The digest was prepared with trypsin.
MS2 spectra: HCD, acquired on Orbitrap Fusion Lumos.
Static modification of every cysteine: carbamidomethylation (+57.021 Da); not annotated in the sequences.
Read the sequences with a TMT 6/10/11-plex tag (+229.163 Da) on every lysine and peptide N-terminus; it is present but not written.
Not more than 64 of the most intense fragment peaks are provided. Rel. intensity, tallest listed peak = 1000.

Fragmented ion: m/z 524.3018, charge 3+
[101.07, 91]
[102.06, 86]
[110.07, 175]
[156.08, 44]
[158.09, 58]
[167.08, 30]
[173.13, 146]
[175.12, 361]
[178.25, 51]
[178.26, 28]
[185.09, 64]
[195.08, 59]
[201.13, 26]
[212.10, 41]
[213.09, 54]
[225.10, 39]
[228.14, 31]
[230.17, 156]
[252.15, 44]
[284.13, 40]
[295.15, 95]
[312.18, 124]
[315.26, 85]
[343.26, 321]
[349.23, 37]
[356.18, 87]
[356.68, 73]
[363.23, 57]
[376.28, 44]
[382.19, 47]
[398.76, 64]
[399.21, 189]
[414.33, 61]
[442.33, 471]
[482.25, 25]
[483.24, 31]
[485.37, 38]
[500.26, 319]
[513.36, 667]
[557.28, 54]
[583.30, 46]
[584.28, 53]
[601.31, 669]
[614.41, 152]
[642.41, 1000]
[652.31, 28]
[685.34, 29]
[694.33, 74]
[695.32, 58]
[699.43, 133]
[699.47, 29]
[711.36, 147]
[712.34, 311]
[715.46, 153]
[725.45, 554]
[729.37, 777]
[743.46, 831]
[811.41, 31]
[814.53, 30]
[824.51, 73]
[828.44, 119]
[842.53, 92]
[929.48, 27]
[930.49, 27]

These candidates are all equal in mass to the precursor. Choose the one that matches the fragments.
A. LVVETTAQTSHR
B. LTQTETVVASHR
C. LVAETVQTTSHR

LVAETVQTTSHR, labeled C. Matched ions (b and y): 6 for A, 5 for B and 14 for C.

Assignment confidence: high, 99%
Peak labels: 175.12: y1, 312.18: y2, 399.21: y3, 500.26: y4, 601.31: y5, 729.37: y6, 828.44: y7, 929.48: y8, 343.26: b1, 442.33: b2, 513.36: b3, 642.41: b4, 743.46: b5, 842.53: b6, 158.09: y1-NH3, 295.15: y2-NH3, 382.19: y3-NH3, 482.25: y4-H2O, 483.24: y4-NH3, 583.30: y5-H2O, 584.28: y5-NH3, 711.36: y6-H2O, 712.34: y6-NH3, 356.18: y6-H2O^2+, 356.68: y6-NH3^2+, 811.41: y7-NH3, 725.45: b5-H2O, 824.51: b6-H2O, 315.26: a1, 414.33: a2, 485.37: a3, 614.41: a4, 715.46: a5, 814.53: a6, 173.13: TV-CO internal, 201.13: TV internal, 225.10: SH internal, 228.14: VQ internal, 101.07: immonium Q, 102.06: immonium E, 110.07: immonium H, 230.17: whole tag, 930.49: y8 isotope